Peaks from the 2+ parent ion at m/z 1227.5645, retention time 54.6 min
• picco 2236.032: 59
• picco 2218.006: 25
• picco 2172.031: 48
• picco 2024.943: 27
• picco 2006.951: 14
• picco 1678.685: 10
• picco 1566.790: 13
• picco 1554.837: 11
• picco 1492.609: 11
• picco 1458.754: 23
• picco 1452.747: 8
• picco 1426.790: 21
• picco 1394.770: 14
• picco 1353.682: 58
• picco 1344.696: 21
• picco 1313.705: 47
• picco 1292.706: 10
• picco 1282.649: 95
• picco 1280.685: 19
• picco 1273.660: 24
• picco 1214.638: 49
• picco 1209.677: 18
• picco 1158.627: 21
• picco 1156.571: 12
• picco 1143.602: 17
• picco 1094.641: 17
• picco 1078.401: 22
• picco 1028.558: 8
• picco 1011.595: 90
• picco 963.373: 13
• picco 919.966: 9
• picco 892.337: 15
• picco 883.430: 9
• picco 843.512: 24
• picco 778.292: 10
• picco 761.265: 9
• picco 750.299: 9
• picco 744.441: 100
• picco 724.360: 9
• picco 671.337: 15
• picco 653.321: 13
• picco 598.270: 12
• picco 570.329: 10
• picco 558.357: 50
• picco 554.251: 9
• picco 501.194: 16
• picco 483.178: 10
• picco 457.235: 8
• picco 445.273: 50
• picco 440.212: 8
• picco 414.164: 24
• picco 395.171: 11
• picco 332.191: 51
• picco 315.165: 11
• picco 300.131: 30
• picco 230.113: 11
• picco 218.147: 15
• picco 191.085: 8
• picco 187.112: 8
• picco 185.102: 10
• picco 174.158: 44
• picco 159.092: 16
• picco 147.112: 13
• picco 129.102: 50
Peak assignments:
* 147.11 = y1
* 218.15 = y2
* 332.19 = y3
* 445.27 = y4
* 558.36 = y5
* 744.44 = y6
* 843.51 = y7
* 1011.60 = y9
* 1158.63 = y10
* 1273.66 = y11
* 1344.70 = y12
* 1458.75 = y13
* 2236.03 = y21
* 129.10 = y1-H2O
* 315.17 = y3-NH3
* 2172.03 = y21-CH4SO
* 2218.01 = y21-H2O
* 191.09 = a2
* 414.16 = PSDN internal
* 501.19 = PSDNS internal
* 159.09 = imm W
Peptide candidates:
- SMPSDNSGGYNADM[+15.9949]PAVWLLNAK | 0.99
PTMs: oxidation on M14
Elemental formula: C105H160N28O36S2
Calculated monoisotopic mass: 2453.0991 Da
Error: +6.2 ppm
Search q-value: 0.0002
Observed mass: 2453.114 Da
Stretches of unproven order: S1-M2, P3-Y10, P15-A16

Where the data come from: Digestion protease: trypsin.